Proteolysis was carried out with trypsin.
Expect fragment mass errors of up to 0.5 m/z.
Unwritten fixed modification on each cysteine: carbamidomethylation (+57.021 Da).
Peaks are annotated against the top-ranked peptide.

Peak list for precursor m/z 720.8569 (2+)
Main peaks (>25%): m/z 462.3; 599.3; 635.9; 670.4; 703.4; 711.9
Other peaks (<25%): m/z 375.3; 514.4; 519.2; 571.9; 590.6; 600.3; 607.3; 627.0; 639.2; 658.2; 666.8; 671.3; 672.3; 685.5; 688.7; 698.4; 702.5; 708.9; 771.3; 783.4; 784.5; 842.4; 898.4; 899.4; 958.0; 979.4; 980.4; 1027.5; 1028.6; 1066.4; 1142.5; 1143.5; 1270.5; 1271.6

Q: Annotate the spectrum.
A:
ion	m/z
y3 +SIR	375.3
y4 +S	462.3
y5 +H	599.3
y6 +A	670.4
y7 +L	783.4
y8 +D	898.4
y9 +E	1027.5
y9^2	514.4
y10 +D	1142.5
y10^2	571.9
y11^2 +A	607.3
y12 +G	1270.5
y12^2	635.9
y13^2 +V	685.5
b7	658.2
b8 +L	771.3
b9 +A	842.4
b10 +H	979.4
b11 +S	1066.4
p-18^2	711.9
y5 isotope	600.3
y6 isotope	671.3
y7 isotope	784.5
y8 isotope	899.4
b10 isotope	980.4
y9 isotope	1028.6
y10 isotope	1143.5
y12 isotope	1271.6

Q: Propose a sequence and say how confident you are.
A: AVGADEDLAHSSIR (99%)

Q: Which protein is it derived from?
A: cysteine desulfurase (CGI_10010415, K1QKG9), residues 404 to 417 (shared; other genes: 2).

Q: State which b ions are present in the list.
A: b7, b8, b9, b10 and b11.

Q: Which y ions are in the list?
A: y3, y4, y5, y6, y7, y8, y9, y10, y11, y12 and y13.

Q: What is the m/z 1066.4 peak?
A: At m/z 1066.4 the ion is b11, which denotes the first 11 residues (AVGADEDLAHS), charge 1+.